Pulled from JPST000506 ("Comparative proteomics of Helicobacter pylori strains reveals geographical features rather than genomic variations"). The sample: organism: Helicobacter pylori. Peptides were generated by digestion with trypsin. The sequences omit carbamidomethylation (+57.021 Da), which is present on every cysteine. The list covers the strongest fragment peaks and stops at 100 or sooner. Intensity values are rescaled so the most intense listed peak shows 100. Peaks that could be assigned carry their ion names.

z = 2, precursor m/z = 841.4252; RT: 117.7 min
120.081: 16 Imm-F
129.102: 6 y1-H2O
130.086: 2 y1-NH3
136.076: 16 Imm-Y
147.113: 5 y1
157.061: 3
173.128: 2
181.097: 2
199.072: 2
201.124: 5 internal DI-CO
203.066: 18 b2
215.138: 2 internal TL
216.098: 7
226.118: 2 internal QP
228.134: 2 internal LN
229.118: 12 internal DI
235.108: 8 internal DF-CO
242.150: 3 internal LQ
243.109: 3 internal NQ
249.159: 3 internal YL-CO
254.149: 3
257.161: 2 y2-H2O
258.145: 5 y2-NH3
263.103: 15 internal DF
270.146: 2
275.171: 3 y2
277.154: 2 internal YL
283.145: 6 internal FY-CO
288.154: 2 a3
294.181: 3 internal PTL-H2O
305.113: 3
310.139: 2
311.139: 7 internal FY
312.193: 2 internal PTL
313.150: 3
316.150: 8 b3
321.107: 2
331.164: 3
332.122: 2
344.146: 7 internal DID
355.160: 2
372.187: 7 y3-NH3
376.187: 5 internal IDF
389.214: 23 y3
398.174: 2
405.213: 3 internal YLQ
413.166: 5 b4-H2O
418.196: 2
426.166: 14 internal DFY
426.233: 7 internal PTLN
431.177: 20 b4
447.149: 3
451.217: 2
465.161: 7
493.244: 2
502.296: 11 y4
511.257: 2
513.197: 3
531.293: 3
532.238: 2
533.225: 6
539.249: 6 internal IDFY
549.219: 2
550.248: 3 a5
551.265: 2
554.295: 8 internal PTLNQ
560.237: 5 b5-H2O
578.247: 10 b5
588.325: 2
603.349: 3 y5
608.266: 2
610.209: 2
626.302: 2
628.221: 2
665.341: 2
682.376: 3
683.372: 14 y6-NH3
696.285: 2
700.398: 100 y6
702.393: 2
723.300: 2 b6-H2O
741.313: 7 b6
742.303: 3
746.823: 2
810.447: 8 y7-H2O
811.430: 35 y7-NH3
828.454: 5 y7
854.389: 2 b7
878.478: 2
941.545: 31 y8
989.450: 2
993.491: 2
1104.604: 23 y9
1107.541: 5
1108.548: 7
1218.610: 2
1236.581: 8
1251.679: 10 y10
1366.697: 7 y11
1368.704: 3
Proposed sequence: SDIDFYLQPTLNQK, near certain, 99%
Intensity explained: 81%
Protein match: CAG pathogenicity island protein 12 (cagT, P97245)
Position in protein: 116-129
Precursor neutral mass: 1680.836 Da